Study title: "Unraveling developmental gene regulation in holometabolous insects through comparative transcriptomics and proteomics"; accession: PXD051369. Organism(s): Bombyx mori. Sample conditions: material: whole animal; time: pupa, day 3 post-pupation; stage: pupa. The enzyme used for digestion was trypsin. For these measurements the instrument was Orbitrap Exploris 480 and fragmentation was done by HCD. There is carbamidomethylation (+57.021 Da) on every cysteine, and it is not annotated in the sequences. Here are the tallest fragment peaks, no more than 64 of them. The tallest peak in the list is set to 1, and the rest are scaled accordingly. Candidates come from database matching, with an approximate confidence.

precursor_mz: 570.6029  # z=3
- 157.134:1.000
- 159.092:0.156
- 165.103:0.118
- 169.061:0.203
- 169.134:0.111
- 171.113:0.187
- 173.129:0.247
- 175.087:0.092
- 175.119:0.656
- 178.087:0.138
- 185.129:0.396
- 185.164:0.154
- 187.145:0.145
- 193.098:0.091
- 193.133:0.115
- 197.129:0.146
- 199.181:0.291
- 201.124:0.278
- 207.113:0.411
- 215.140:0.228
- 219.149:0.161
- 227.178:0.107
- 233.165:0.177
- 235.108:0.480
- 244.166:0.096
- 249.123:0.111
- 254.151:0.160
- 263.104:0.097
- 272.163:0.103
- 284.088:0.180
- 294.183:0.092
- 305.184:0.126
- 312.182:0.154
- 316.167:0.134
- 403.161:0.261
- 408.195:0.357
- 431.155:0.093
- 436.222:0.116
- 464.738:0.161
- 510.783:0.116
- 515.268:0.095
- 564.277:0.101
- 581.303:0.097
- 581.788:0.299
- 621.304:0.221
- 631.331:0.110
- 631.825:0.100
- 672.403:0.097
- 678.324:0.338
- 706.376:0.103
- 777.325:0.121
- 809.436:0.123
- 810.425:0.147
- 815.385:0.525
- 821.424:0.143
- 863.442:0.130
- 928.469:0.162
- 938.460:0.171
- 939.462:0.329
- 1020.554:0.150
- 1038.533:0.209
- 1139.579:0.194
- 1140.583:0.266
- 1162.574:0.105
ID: EGDFVSFIHNQMGTK (0.99)
PTMs: none
Formula: C75H112N20O24S
Precursor error: -0.6 ppm
Taxon: Bombyx mori
Neutral mass: 1708.787 Da
Labelled peaks: 305.184 [y3], 436.222 [y4], 564.277 [y5], 678.324 [y6], 815.385 [y7], 408.195 [y7++], 928.469 [y8], 464.738 [y8++], 1162.574 [y10], 581.788 [y10++], 169.061 [b2-H2O], 284.088 [b3-H2O], 431.155 [b4-H2O]